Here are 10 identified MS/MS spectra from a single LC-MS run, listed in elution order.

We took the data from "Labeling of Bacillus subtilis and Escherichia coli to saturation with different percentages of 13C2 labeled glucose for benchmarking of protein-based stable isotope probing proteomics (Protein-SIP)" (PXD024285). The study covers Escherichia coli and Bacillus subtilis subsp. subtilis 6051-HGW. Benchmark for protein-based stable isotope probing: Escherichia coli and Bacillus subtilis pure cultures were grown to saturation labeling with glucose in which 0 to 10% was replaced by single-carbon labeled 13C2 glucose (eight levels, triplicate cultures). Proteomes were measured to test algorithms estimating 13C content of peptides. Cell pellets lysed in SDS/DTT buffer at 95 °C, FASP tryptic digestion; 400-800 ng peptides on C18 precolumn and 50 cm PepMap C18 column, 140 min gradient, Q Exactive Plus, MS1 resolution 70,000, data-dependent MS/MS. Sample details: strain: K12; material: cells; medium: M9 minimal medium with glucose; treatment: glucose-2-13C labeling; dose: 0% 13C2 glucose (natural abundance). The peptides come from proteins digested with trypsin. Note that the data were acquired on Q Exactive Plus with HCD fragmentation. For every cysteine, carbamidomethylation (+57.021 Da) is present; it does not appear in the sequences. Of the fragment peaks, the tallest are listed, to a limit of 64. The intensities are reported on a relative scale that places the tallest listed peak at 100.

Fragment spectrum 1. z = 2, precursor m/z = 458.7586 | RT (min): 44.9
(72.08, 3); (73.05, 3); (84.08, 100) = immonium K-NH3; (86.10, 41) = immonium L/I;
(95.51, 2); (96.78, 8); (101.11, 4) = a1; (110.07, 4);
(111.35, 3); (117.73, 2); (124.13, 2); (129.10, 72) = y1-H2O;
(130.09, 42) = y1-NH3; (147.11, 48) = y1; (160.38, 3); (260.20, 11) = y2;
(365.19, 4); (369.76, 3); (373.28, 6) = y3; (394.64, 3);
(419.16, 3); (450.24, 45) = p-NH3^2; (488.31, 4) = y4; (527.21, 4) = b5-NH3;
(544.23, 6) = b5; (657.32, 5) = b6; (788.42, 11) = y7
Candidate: KGNEDLLK
How sure: secure

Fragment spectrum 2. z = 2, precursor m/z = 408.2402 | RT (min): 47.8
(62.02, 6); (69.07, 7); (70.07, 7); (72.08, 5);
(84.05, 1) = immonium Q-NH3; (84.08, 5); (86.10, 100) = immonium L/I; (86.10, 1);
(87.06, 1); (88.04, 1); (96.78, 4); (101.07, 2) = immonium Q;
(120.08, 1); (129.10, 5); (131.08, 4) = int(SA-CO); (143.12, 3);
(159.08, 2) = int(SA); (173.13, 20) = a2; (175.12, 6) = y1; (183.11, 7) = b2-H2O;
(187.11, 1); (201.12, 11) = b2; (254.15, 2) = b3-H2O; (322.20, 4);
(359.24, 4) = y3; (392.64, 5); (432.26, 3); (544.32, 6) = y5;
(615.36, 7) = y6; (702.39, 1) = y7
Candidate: ISAGQAIR
How sure: secure

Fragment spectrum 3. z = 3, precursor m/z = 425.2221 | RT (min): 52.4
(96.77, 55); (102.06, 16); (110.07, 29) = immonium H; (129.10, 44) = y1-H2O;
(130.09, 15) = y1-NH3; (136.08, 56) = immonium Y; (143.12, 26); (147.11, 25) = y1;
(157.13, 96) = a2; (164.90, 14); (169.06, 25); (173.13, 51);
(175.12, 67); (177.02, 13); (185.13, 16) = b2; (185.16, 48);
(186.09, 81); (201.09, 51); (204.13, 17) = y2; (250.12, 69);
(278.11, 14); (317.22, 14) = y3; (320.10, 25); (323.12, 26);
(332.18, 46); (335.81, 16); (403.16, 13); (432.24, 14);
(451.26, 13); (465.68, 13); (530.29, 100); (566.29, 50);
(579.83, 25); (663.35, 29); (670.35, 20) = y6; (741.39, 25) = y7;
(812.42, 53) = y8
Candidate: LANYAATHDIGK
How sure: secure

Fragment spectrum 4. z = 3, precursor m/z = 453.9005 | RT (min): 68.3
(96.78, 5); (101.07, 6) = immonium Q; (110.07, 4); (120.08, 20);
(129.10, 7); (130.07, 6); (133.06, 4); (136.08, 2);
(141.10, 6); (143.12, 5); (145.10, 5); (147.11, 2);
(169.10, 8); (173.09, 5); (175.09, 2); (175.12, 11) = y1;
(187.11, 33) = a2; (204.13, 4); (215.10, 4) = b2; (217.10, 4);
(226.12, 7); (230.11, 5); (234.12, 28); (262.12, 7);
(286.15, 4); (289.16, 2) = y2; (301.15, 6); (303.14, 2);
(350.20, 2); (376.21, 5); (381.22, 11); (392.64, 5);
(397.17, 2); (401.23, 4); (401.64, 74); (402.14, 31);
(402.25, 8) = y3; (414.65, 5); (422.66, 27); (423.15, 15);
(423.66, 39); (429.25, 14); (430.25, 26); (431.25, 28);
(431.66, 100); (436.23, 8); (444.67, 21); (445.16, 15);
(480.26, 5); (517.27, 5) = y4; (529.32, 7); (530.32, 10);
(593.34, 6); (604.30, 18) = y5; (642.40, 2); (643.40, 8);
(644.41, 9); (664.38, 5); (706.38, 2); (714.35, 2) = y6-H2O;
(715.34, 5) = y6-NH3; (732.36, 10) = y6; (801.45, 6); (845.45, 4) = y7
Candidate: DVTAGAIQSDINR
How sure: probable

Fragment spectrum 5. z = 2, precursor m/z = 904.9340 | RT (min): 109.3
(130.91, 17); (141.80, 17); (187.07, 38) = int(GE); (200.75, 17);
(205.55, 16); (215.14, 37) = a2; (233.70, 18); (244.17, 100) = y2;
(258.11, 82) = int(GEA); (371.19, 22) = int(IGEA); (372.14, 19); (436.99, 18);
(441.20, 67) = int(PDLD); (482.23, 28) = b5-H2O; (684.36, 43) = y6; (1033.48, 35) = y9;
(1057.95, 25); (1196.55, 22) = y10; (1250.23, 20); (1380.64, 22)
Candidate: EIGEALYDAYPDLDPK
How sure: probable

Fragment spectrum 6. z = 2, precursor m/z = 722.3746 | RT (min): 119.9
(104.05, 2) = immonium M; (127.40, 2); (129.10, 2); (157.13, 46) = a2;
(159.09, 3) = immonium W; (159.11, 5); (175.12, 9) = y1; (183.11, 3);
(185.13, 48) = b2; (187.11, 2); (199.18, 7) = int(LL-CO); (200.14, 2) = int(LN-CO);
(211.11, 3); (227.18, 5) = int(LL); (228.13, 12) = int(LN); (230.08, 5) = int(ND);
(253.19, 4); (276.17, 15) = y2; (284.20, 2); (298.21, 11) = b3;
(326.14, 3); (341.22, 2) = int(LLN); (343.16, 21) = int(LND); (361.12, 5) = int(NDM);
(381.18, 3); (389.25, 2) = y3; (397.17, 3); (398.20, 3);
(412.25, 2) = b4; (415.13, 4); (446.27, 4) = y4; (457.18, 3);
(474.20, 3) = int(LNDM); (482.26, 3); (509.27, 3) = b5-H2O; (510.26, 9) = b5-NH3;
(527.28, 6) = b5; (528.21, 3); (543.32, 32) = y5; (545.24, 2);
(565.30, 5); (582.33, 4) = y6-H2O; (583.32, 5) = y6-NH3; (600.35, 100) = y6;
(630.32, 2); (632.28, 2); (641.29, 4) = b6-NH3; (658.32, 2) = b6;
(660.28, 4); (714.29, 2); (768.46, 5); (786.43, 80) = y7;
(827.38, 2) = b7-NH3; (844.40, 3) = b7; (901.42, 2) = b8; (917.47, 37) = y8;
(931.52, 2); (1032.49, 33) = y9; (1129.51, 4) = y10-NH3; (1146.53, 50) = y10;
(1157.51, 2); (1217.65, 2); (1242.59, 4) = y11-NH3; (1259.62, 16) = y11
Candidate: ALLNDMWGPGLTR
How sure: secure

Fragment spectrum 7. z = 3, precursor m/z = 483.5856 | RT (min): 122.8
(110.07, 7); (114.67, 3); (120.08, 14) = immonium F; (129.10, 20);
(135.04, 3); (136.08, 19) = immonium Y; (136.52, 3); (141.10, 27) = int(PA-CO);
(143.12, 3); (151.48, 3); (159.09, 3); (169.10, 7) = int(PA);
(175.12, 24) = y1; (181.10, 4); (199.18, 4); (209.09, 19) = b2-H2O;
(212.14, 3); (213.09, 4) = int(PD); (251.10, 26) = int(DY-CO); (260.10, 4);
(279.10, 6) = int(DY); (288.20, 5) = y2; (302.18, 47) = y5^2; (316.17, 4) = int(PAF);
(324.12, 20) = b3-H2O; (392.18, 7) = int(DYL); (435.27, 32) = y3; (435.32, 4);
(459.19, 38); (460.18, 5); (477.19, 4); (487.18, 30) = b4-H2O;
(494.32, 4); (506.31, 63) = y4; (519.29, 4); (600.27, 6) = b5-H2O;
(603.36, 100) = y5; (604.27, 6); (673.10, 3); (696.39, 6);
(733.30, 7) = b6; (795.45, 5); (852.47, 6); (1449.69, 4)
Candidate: EPDYLDIPAFLR
How sure: secure

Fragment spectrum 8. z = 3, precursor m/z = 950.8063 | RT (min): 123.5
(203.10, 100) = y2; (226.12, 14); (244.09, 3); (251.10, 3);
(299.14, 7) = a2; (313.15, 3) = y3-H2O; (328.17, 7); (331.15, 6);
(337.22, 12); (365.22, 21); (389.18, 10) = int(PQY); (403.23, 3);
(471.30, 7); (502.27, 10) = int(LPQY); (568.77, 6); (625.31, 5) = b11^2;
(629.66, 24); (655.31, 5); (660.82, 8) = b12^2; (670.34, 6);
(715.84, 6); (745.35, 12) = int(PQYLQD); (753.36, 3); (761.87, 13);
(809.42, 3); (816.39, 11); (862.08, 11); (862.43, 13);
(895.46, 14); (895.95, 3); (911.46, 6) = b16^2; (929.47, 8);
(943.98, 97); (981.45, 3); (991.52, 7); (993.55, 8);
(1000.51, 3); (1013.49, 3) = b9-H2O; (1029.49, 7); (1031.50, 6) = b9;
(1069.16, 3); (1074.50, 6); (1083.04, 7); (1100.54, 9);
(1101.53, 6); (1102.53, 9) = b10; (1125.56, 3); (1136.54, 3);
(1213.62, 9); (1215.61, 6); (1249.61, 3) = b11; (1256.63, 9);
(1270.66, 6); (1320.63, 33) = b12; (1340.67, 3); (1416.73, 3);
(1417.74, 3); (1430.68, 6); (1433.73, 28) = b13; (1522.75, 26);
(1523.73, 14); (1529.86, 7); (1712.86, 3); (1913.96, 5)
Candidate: YYNPAIHTAAFALPQYLQDALASQPS
How sure: probable

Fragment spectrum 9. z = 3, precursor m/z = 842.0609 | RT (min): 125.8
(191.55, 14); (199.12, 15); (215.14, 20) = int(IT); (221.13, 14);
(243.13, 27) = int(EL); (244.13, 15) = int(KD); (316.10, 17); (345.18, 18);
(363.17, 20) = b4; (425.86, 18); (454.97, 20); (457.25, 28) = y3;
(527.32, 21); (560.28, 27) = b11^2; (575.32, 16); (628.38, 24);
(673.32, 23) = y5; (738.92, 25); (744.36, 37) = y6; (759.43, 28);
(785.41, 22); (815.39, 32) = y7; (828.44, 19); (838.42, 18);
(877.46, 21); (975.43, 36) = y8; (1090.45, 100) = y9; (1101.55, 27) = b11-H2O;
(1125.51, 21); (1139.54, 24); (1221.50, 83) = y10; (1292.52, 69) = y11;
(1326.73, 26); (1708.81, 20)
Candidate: AAGYELGKDITLAMDCAASEFYK
How sure: probable

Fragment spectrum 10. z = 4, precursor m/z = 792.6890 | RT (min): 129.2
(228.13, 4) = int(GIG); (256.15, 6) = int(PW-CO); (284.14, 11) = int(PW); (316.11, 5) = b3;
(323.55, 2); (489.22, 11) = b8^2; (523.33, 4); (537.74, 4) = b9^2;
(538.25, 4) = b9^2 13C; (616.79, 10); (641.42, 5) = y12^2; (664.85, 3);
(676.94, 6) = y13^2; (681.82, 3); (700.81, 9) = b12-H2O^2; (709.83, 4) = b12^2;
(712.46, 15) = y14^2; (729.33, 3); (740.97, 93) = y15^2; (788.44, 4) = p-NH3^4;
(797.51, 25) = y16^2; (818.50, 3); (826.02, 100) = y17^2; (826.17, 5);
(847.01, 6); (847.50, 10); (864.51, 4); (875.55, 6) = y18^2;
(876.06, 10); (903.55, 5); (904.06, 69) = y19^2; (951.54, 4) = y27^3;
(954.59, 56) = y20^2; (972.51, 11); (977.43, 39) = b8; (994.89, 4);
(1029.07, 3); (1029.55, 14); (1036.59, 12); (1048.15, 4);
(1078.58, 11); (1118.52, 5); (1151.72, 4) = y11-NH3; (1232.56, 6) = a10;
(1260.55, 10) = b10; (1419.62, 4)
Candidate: ADEYVRENPWTGVGIGAAIGVVLGVLLSRR
How sure: probable